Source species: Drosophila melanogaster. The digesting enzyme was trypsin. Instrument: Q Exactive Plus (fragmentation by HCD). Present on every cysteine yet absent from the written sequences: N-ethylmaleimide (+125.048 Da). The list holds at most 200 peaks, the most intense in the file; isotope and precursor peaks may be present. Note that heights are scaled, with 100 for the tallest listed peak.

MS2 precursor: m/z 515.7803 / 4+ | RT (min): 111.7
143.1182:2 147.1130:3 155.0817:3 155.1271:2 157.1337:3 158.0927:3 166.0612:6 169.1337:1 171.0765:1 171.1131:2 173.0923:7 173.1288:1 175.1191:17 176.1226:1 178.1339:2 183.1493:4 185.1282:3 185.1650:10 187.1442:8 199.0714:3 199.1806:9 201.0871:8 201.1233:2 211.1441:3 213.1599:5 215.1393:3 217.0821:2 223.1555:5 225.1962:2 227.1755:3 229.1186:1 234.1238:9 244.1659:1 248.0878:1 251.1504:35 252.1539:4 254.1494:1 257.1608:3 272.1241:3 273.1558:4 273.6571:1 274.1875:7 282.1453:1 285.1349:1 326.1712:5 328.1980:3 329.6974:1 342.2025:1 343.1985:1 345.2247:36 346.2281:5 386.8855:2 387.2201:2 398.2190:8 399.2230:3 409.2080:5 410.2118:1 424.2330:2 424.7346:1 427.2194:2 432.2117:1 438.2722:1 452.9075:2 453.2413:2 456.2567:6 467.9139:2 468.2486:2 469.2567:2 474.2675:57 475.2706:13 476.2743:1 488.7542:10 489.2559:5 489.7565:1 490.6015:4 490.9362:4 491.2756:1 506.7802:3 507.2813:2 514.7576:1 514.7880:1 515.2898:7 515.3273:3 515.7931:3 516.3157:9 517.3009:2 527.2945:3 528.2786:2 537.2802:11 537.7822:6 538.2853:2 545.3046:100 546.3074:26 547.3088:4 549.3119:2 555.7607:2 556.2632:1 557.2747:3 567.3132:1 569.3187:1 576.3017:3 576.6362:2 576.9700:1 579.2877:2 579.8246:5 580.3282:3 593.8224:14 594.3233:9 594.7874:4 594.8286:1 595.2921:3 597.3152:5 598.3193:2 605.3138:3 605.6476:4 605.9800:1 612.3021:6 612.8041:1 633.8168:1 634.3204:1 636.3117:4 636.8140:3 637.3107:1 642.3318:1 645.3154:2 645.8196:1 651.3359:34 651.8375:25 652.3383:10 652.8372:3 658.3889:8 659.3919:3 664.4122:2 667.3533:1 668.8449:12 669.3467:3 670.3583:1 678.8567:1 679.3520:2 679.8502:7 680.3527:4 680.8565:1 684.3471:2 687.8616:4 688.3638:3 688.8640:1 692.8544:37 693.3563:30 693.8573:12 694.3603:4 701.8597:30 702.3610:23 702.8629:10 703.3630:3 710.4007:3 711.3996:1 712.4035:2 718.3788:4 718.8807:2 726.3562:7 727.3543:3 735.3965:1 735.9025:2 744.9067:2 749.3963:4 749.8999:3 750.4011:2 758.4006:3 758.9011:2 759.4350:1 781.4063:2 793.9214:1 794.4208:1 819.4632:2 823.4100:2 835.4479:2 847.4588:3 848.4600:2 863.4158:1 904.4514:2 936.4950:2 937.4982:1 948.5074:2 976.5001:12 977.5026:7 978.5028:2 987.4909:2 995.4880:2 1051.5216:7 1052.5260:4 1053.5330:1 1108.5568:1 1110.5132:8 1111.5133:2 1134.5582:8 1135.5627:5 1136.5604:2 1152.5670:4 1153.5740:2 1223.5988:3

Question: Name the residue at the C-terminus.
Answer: The residue is arginine (R).

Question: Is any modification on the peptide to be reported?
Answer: No modifications to list.

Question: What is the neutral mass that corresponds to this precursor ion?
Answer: 2059.092 Da, calculated as (m/z − 1.00728) × 4.

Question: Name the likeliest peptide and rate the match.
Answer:
1) LHFAQLHEPIDTLAEAVR, probability 99%

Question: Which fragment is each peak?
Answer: AV-CO internal at 143.1182, LA-CO internal at 157.1337, y1-NH3 at 158.0927, AV internal at 171.1131, AE-CO internal at 173.0923, y1 at 175.1191, y1 iso1 at 176.1226, PI-CO internal at 183.1493, LA internal at 185.1282, TL-CO internal at 187.1442, DT-H2O internal at 199.0714, AE internal at 201.0871, ID-CO internal at 201.1233, PI internal at 211.1441, TL internal at 215.1393, DT internal at 217.0821, a2 at 223.1555, ID internal at 229.1186, b2 at 251.1504, b2 iso1 at 252.1539, y2-NH3 at 257.1608, AEA internal at 272.1241, y5²⁺ at 273.1558, y5²⁺ iso1 at 273.6571, y2 at 274.1875, HF internal at 285.1349, b8³⁺ at 326.1712, y3-NH3 at 328.1980, y6²⁺ at 329.6974, y3 at 345.2247, y3 iso1 at 346.2281, b3 at 398.2190, b3 iso1 at 399.2230, b7²⁺ at 424.2330, b7²⁺ iso1 at 424.7346, PIDT internal at 427.2194, y16⁴⁺ at 453.2413, y4-H2O at 456.2567, b4 at 469.2567, y4 at 474.2675, y4 iso1 at 475.2706, y4 iso2 at 476.2743, b8²⁺ at 488.7542, b8²⁺ iso1 at 489.2559, b8²⁺ iso2 at 489.7565, y5-H2O at 527.2945, y5-NH3 at 528.2786, b9²⁺ at 537.2802, b9²⁺ iso1 at 537.7822, b9²⁺ iso2 at 538.2853, y5 at 545.3046, y5 iso1 at 546.3074, y5 iso2 at 547.3088, a5 at 569.3187, b10²⁺ at 593.8224, b10²⁺ iso1 at 594.3233, b10²⁺ iso2 at 594.8286, b5 at 597.3152, b5 iso1 at 598.3193, b11-H2O²⁺ at 642.3318, b11²⁺ at 651.3359, b11²⁺ iso1 at 651.8375, b11²⁺ iso2 at 652.3383, b11²⁺ iso3 at 652.8372, y6 at 658.3889, y6 iso1 at 659.3919, b12-H2O²⁺ at 692.8544, b12-H2O²⁺ iso1 at 693.3563, b12-H2O²⁺ iso2 at 693.8573, b12-H2O²⁺ iso3 at 694.3603, b12²⁺ at 701.8597, b12²⁺ iso1 at 702.3610, b12²⁺ iso2 at 702.8629, b12²⁺ iso3 at 703.3630, b6 at 710.4007, b6 iso1 at 711.3996, b13-H2O²⁺ at 749.3963, b13-H2O²⁺ iso1 at 749.8999, b13-H2O²⁺ iso2 at 750.4011, b13²⁺ at 758.4006, b13²⁺ iso1 at 758.9011, y7 at 759.4350, b14²⁺ at 793.9214, b14²⁺ iso1 at 794.4208, a7 at 819.4632, b7 at 847.4588, b7 iso1 at 848.4600, a8 at 948.5074, b8 at 976.5001, b8 iso1 at 977.5026, b8 iso2 at 978.5028